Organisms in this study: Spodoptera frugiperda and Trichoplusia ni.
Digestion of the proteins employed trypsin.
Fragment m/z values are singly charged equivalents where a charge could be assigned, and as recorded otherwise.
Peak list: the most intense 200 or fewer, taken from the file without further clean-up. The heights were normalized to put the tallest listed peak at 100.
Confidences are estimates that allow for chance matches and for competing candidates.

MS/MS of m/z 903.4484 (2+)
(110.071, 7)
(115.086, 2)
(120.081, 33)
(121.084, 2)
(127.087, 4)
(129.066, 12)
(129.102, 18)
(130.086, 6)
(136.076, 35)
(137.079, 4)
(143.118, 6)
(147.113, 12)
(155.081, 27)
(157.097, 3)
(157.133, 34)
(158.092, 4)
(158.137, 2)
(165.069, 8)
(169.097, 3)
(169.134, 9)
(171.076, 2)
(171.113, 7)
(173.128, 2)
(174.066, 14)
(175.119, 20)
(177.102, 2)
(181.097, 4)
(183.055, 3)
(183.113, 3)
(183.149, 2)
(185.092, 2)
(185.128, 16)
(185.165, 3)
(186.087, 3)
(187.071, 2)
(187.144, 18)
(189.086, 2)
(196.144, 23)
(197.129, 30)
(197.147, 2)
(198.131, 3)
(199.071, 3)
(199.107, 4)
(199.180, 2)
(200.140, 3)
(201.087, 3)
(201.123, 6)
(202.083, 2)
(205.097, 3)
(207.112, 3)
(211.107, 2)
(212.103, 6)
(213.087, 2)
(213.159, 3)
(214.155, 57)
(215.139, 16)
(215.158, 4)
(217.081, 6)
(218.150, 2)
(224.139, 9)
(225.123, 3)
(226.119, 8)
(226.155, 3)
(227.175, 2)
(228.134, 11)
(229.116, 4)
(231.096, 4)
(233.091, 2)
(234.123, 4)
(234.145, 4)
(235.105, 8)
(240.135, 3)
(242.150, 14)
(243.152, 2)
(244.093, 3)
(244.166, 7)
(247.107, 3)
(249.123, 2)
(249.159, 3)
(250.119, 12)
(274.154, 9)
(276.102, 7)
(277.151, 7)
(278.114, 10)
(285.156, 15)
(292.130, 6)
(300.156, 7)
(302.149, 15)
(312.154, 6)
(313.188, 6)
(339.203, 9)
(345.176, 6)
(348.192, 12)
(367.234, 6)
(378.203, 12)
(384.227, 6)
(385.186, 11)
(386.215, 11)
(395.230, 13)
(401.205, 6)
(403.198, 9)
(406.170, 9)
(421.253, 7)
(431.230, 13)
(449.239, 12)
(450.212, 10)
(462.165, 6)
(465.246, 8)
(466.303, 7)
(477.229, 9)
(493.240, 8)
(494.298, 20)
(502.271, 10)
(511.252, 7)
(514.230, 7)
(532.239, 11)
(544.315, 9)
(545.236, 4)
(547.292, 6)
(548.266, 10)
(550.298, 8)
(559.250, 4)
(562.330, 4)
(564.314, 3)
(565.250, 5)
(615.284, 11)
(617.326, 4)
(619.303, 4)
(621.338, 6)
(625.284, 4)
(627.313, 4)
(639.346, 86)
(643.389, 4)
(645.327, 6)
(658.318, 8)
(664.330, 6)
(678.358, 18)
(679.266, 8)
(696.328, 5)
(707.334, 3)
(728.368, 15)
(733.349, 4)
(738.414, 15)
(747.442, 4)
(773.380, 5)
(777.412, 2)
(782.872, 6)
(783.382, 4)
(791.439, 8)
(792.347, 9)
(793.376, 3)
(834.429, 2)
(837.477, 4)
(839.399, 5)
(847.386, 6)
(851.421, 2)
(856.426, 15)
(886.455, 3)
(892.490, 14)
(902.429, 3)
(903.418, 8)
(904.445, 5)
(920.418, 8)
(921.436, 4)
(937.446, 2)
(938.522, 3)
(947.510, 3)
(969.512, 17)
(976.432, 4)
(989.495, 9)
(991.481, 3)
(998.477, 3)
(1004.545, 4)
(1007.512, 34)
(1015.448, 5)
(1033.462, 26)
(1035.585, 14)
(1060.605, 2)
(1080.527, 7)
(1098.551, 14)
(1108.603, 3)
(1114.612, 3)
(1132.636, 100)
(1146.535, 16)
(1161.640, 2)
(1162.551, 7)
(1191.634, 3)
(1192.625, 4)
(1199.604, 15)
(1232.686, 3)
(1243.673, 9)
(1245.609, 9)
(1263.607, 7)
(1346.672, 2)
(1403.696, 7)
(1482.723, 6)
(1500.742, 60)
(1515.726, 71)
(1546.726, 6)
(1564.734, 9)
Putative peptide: QIPGFTELQLNDQM(ox)R [0.90]
Modifications: oxidation on M14 | Elemental formula: C77H124N22O26S | Calculated mass: 1804.8778 Da | Precursor error: +2.5 ppm | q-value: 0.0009 | Measured neutral mass: 1804.882 Da | Residues the ladder does not order: Q1-I2, G4-F5, Q9-D12, Q13-M14
Explained peaks:
175.119 → y1
450.212 → y3
920.418 → y7
1162.551 → y9
1263.607 → y10
1564.734 → y13
782.872 → y13++
242.150 → b2
339.203 → b3
773.380 → b7
158.092 → y1-NH3
386.215 → y3-CH4SO
615.284 → y5-CH4SO
728.368 → y6-CH4SO
856.426 → y7-CH4SO
969.512 → y8-CH4SO
1098.551 → y9-CH4SO
1199.604 → y10-CH4SO
1346.672 → y11-CH4SO
1403.696 → y12-CH4SO
1500.742 → y13-CH4SO
1546.726 → y13-H2O
224.139 → b2-H2O
225.123 → b2-NH3
627.313 → b6-NH3
214.155 → a2
120.081 → Imm-F
121.084 → Imm-F M+1
215.158 → a2 M+1
243.152 → b2 M+1